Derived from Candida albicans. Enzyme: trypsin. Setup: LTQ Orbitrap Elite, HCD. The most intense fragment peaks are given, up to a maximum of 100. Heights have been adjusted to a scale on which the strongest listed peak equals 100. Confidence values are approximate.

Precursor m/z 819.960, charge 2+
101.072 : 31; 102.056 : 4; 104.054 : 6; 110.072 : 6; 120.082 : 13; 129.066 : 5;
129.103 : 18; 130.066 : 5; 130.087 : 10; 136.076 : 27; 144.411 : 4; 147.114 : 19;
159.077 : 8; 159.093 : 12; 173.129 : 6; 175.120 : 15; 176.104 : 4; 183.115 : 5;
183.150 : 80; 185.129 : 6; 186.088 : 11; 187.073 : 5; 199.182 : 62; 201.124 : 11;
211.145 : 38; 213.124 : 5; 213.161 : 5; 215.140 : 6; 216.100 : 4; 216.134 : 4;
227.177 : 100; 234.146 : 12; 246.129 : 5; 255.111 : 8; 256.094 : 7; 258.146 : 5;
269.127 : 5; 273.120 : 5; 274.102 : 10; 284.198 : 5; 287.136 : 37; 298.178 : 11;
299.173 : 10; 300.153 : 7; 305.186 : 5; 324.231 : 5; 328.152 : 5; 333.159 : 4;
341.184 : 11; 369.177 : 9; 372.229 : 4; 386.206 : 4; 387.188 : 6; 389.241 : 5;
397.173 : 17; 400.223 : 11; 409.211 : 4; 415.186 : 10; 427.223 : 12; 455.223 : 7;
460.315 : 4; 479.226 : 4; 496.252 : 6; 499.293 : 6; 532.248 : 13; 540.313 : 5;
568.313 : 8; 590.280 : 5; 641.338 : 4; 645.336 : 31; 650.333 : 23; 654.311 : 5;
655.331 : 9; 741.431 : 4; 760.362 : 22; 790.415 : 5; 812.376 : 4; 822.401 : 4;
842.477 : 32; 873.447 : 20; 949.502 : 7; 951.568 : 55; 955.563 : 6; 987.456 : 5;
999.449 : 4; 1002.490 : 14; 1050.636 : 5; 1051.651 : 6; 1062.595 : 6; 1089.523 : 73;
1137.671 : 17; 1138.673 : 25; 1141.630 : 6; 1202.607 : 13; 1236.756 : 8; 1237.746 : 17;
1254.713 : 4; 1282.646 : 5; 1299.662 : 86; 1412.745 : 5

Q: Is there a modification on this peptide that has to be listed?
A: Nope.

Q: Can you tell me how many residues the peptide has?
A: 14 amino acid residues.

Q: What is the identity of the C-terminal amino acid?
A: That is arginine (R).

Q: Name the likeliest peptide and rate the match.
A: LLIPISEIDINNER - 99%

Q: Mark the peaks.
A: 175.12 y1 | 532.25 y4 | 645.34 y5 | 760.36 y6 | 873.45 y7 | 1002.49 y8 | 1089.52 y9 | 1202.61 y10 | 1299.66 y11 | 650.33 y11(2+) | 1412.75 y12 | 227.18 b2 | 287.14 y2-17 | 199.18 a2 | 298.18 internal PIS | 324.23 internal LIP | 427.22 internal PISE | 655.33 internal PISEID | 102.06 imm E
Likely co-fragmented peptide: TGQIVSVPIGPELLGR, 2+, precursor 818.48. Ions: 159.08 b2 | 400.22 b4 | 499.29 b5 | 741.43 y7 | 951.57 y9 | 1050.64 y10 | 1137.67 y11